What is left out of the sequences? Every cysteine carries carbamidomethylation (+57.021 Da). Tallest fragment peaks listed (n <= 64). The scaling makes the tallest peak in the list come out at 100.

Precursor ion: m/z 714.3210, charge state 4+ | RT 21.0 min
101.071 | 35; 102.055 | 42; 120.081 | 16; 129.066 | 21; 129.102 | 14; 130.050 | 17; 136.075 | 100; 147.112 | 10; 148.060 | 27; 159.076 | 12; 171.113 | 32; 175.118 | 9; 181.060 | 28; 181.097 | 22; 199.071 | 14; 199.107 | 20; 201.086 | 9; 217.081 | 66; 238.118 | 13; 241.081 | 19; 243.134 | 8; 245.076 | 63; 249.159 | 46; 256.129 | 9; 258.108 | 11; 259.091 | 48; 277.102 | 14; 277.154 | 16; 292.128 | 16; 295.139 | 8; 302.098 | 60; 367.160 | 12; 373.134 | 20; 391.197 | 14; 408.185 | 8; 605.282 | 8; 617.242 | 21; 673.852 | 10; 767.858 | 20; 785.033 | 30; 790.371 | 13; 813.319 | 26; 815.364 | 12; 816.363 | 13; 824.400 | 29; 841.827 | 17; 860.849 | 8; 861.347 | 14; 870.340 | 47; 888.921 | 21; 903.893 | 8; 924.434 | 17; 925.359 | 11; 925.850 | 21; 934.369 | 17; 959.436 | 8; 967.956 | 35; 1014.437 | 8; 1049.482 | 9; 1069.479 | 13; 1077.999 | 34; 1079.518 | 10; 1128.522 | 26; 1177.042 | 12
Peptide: DEGAEPTGYSAELSSEGIRDDRNEEK
Confidence: 99%
Chemical formula: C115H180N34O51
Calculated monoisotopic mass: 2853.2537 Da
Source protein: Ezrin (EZR, P15311)
Taxon: Homo sapiens
Peak annotations: {"internal GA-CO": 101.071, "imm. E": 102.055, "internal GA": 129.066, "y1-H2O": 129.102, "imm. Y": 136.075, "y1": 147.112, "internal TG": 159.076, "internal GI": 171.113, "internal PT-H2O": 181.097, "internal PT": 199.107, "internal AE": 201.086, "a2": 217.081, "internal PTG-H2O": 238.118, "internal EE-H2O": 241.081, "internal EL": 243.134, "b2": 245.076, "internal PTG": 256.129, "internal EGA": 258.108, "internal EE": 259.091, "b3": 302.098, "b4": 373.134, "y13²⁺": 767.858, "y21³⁺": 785.033, "y6": 790.371, "y14²⁺": 824.400, "y15²⁺": 888.921, "y16²⁺": 924.434, "y17-NH3²⁺": 959.436, "y17²⁺": 967.956, "y18²⁺": 1049.482, "y19-NH3²⁺": 1069.479, "y19²⁺": 1077.999, "y20²⁺": 1128.522, "y21²⁺": 1177.042}

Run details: Sample origin: Homo sapiens. The sample: run type: fraction series; material: post-mortem brain tissue; clinical group: dementia; fraction: ERLIC fraction 17. Fragmentation method: HCD.